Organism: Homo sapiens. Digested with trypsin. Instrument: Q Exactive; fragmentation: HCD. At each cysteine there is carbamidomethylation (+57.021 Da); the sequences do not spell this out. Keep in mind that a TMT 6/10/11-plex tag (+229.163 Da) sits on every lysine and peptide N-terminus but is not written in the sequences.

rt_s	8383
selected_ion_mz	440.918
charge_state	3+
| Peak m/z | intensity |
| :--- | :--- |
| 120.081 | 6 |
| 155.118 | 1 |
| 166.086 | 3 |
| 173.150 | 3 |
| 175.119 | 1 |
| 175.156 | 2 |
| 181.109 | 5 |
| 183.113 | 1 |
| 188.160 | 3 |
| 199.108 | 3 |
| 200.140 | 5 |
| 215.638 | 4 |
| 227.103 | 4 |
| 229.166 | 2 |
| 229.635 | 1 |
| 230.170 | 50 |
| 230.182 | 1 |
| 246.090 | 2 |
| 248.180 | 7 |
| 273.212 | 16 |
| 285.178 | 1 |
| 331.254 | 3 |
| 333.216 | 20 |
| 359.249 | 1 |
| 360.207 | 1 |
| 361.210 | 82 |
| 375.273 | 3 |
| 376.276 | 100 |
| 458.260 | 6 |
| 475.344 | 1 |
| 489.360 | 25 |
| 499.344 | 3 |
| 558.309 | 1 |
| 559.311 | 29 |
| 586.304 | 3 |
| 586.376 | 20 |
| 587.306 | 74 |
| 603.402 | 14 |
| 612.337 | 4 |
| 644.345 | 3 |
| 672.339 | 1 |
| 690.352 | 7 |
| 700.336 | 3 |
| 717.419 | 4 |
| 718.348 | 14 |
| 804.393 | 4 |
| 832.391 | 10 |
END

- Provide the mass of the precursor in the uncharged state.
  1319.732 Da, where the mass equals 3 times (m/z − 1.00728).

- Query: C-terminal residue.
  K, that is, lysine.

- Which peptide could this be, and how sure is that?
  MPEMNIK - 99%

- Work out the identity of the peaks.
  376.28 = y1 | 489.36 = y2 | 603.40 = y3 | 361.21 = b1 | 458.26 = b2 | 587.31 = b3 | 718.35 = b4 | 832.39 = b5 | 359.25 = y1-17 | 586.38 = y3-17 | 717.42 = y4-17 | 700.34 = b4-18 | 333.22 = a1 | 559.31 = a3 | 690.35 = a4 | 804.39 = a5 | 199.11 = internal-PE-28 | 227.10 = internal-PE | 246.09 = internal-MN | 230.17 = cleaved tag

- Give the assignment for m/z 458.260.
  m/z 458.260 is b2: the first 2 residues (MP), charge 1+.

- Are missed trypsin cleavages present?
  There are none.

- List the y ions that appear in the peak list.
  y1, y2 and y3.

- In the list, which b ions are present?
  b1, b2, b3, b4 and b5.